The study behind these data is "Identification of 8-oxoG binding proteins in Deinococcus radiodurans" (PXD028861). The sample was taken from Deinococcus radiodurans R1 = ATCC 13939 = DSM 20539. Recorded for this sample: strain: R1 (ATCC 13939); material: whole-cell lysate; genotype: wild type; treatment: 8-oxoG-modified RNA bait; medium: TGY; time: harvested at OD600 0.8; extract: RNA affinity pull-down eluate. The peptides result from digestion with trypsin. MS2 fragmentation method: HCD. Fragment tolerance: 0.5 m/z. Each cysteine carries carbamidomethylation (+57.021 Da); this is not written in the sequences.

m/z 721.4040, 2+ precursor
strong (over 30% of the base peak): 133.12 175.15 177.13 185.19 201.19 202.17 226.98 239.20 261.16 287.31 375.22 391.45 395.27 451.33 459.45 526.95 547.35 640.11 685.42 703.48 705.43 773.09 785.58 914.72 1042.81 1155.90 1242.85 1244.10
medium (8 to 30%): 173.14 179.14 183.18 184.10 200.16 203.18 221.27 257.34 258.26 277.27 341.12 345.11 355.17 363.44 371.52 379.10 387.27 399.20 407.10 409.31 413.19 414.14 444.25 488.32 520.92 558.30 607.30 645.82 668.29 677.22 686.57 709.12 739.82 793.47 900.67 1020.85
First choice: AQSLQELLALAER (confidence 0.99)
Chemical formula: C62H108N18O21
Precursor mass error: -0.1 ppm
Explained intensity: 22%
Species: Deinococcus radiodurans
Neutral mass: 1440.793 Da
Ions assigned: y1 = 175.15, b2-NH3 = 183.18, b2 = 200.16, b3 = 287.31, y3 = 375.22, y4 = 488.32, y12-H2O++ = 677.22, y7 = 785.58, y8 = 914.72, y9 = 1042.81, y10 = 1155.90, y11 = 1242.85